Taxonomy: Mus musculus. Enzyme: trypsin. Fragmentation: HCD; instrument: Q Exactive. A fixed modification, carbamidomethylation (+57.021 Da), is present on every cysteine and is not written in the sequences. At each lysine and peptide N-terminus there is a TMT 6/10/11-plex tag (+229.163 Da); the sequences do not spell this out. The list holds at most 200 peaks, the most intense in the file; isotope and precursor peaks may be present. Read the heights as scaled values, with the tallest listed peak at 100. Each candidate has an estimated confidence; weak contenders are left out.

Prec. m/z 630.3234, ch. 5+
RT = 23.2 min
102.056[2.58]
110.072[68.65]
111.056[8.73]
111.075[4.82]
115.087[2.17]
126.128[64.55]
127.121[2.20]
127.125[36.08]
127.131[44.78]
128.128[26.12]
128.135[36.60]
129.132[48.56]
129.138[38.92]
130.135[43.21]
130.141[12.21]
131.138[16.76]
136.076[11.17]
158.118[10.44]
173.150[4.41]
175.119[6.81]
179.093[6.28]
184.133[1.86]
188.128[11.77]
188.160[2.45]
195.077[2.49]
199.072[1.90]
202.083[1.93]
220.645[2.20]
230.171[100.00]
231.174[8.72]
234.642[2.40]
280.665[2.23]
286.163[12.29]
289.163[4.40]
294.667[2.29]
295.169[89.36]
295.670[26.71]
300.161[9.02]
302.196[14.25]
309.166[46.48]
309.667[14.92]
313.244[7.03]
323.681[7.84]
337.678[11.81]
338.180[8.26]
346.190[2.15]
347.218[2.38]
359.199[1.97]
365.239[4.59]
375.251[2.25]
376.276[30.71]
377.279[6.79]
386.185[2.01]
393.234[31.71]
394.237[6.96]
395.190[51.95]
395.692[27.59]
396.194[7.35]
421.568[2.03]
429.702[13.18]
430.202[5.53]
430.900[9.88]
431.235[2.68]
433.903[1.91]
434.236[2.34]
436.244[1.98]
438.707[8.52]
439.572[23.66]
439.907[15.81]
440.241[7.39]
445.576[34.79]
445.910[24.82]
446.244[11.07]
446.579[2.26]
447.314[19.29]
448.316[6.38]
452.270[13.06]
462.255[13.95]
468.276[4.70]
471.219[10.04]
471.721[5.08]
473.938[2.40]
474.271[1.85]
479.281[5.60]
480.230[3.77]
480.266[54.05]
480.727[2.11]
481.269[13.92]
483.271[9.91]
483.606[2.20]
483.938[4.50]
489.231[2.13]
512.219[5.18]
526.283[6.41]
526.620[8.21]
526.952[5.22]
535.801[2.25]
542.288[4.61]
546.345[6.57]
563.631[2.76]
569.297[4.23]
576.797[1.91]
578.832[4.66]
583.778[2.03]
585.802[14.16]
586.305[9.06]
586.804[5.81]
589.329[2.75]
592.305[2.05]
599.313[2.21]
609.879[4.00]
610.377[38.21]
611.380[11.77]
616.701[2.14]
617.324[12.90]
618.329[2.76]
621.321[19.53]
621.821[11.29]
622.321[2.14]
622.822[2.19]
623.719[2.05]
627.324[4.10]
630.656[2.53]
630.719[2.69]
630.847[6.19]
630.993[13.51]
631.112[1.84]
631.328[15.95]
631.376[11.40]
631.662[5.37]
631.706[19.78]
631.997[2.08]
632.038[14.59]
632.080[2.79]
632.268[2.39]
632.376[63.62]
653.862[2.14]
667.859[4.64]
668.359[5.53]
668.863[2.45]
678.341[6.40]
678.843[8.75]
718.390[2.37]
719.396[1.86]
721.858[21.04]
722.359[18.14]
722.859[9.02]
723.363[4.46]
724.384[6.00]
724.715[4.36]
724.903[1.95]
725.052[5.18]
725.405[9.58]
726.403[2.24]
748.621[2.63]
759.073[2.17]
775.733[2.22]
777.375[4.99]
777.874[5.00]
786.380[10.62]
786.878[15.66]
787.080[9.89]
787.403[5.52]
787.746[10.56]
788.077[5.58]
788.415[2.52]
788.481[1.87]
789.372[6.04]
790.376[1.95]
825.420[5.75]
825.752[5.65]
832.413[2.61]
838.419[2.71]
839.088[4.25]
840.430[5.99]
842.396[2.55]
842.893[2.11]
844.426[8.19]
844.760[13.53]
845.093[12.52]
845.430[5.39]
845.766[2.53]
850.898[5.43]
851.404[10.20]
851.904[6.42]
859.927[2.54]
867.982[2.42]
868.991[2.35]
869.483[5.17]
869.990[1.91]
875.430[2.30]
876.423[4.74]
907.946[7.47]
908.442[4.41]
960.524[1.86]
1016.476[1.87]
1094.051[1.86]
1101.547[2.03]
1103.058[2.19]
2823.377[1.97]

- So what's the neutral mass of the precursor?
  Mass (neutral) 3146.581 Da, computed as (m/z − 1.00728) × 5.

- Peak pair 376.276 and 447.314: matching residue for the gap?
  A gap of 71.038 fits alanine (A), residue mass 71.037.

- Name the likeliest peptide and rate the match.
    YSHGDSTKLEESNASSRDDYAK (near certain, 99%)

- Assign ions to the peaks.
  m/z 376.276: y1
m/z 447.314: y2
m/z 610.377: y3
m/z 725.405: y4
m/z 840.430: y5
m/z 542.288: y7^2+
m/z 585.802: y8^2+
m/z 621.321: y9^2+
m/z 678.341: y10^2+
m/z 721.858: y11^2+
m/z 786.380: y12^2+
m/z 850.898: y13^2+
m/z 724.384: y15^3+
m/z 787.080: y17^3+
m/z 825.420: y18^3+
m/z 844.426: y19^3+
m/z 393.234: b1
m/z 480.266: b2
m/z 617.324: b3
m/z 309.166: b3^2+
m/z 337.678: b4^2+
m/z 789.372: b5
m/z 395.190: b5^2+
m/z 438.707: b6^2+
m/z 489.231: b7^2+
m/z 667.859: b8^2+
m/z 445.576: b8^3+
m/z 483.271: b9^3+
m/z 526.283: b10^3+
m/z 569.297: b11^3+
m/z 576.797: y8-H2O^2+
m/z 777.375: y12-H2O^2+
m/z 842.396: y13-NH3^2+
m/z 462.255: b2-H2O
m/z 599.313: b3-H2O
m/z 300.161: b3-H2O^2+
m/z 386.185: b5-H2O^2+
m/z 429.702: b6-H2O^2+
m/z 480.230: b7-H2O^2+
m/z 365.239: a1
m/z 452.270: a2
m/z 589.329: a3
m/z 202.083: internal-SN
m/z 546.345: internal-STK
m/z 102.056: imm. E
m/z 110.072: imm. H
m/z 136.076: imm. Y
m/z 230.171: cleaved tag
m/z 126.128: reporter
m/z 127.121: reporter
m/z 127.125: reporter
m/z 127.131: reporter
m/z 128.128: reporter
m/z 128.135: reporter
m/z 129.132: reporter
m/z 129.138: reporter
m/z 130.135: reporter
m/z 130.141: reporter
m/z 131.138: reporter
m/z 111.075: imm. H iso1
m/z 231.174: cleaved tag iso1
m/z 309.667: b3^2+ iso1
m/z 338.180: b4^2+ iso1
m/z 377.279: y1 iso1
m/z 394.237: b1 iso1
m/z 395.692: b5^2+ iso1
m/z 396.194: b5^2+ iso2
m/z 430.202: b6-H2O^2+ iso1
m/z 445.910: b8^3+ iso1
m/z 446.244: b8^3+ iso2
m/z 446.579: b8^3+ iso3
m/z 448.316: y2 iso1
m/z 480.727: b7-H2O^2+ iso1
m/z 481.269: b2 iso1
m/z 483.606: b9^3+ iso1
m/z 526.620: b10^3+ iso1
m/z 526.952: b10^3+ iso2
m/z 586.305: y8^2+ iso1
m/z 586.804: y8^2+ iso2
m/z 611.380: y3 iso1
m/z 618.329: b3 iso1
m/z 621.821: y9^2+ iso1
m/z 622.321: y9^2+ iso2
m/z 622.822: y9^2+ iso3
m/z 668.359: b8^2+ iso1
m/z 668.863: b8^2+ iso2
m/z 678.843: y10^2+ iso1
m/z 722.359: y11^2+ iso1
m/z 722.859: y11^2+ iso2
m/z 723.363: y11^2+ iso3
m/z 724.715: y15^3+ iso1
m/z 725.052: y15^3+ iso2
m/z 726.403: y4 iso1
m/z 777.874: y12-H2O^2+ iso1
m/z 786.878: y12^2+ iso1
m/z 790.376: b5 iso1
m/z 825.752: y18^3+ iso1
m/z 842.893: y13-NH3^2+ iso1
m/z 844.760: y19^3+ iso1
m/z 845.093: y19^3+ iso2
m/z 845.430: y19^3+ iso3
m/z 851.404: y13^2+ iso1
m/z 851.904: y13^2+ iso2

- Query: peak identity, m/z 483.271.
  The peak at m/z 483.271 is the ion b9^3+, which here means the first 9 residues (YSHGDSTKL), charge 3+.

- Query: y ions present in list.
  y1, y2, y3, y4, y5, y7, y8, y9, y10, y11, y12, y13, y15, y17, y18 and y19.

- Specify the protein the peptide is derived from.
  Protein phosphatase 1 regulatory subunit 3A (Ppp1r3a, Q99MR9), residues 477 to 498.